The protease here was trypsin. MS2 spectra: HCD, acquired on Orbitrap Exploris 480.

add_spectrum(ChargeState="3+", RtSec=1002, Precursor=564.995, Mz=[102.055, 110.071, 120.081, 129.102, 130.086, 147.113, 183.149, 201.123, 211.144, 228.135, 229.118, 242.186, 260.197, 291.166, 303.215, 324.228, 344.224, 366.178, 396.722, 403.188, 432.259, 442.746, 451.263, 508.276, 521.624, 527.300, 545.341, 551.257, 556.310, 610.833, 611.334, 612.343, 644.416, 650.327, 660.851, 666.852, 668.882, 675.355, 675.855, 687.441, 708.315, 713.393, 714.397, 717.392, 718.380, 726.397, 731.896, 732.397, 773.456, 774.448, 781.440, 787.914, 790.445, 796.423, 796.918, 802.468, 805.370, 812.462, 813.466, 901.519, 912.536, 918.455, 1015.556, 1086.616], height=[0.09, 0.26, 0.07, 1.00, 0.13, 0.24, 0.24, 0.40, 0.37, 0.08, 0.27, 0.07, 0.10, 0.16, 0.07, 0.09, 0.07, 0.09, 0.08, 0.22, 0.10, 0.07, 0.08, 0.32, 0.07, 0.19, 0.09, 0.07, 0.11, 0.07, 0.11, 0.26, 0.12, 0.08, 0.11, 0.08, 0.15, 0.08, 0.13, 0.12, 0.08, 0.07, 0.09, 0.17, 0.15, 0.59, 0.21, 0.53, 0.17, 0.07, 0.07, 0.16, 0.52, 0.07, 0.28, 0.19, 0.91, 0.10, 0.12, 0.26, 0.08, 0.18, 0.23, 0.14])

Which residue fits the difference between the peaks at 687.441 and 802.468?
A gap of 115.027 fits aspartate (D), residue mass 115.027.

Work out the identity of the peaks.
102.055 = immonium E | 110.071 = immonium H | 129.102 = y1-H2O | 130.086 = y1-NH3 | 147.113 = y1 | 242.186 = b2 | 260.197 = y2 | 344.224 = y6++ | 366.178 = internal-DLH | 396.722 = b7++ | 527.300 = y14+++ | 612.343 = y11++ | 660.851 = b12++ | 668.882 = y12++ | 687.441 = y6 | 717.392 = b13++ | 726.397 = y13++ | 781.440 = y14-H2O++ | 790.445 = y14++ | 802.468 = y7 | 1086.616 = y10

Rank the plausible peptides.
IKDLHANVDGKEILK
Reliability: confident